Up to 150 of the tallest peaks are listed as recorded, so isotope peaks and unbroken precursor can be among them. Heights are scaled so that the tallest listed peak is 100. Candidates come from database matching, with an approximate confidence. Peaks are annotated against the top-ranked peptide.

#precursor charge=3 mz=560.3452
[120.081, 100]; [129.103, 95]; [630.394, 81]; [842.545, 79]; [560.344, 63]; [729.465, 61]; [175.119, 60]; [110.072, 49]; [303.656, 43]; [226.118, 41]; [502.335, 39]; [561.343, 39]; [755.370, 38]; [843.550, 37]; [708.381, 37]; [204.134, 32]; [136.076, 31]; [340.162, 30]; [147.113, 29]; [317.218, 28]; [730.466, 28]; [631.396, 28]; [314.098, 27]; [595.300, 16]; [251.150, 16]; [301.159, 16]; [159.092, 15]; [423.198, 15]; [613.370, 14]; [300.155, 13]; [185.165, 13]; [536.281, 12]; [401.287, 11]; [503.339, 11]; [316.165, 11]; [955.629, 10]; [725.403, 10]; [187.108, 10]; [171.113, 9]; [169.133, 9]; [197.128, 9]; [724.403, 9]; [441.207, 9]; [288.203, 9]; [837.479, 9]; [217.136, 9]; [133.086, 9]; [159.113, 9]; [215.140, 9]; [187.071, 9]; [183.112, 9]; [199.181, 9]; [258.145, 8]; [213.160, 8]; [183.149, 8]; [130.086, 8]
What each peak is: 630.39 -> y5, 842.55 -> y7, 560.34 -> precursor+++, 729.47 -> y6, 175.12 -> y1, 502.34 -> y4, 843.55 -> y7 13C, 340.16 -> int. PQN, 730.47 -> y6 13C, 631.40 -> y5 13C, 613.37 -> y5-NH3, 401.29 -> y3, 503.34 -> y4 13C, 955.63 -> y8, 171.11 -> b2, 724.40 -> b7, 441.21 -> int. PQNT, 288.20 -> y2, 837.48 -> b8
Match: LGIPQNTILVQTLLR (confidence 99%)
Mods: none; Molecular formula: C76H135N21O21; Theoretical neutral mass: 1678.0141 Da; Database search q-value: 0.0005; Protein's organism: Homo sapiens; Order not fixed by the main ion series: L1-G2, I3-T7

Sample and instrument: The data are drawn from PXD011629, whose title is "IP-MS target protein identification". Experimental condition: material: SDS-PAGE gel band of immunoprecipitate; treatment: immunoprecipitation with monoclonal antibody; extract: antibody pull-down, in-gel digest. For digestion, trypsin was used. Fragmentation: HCD.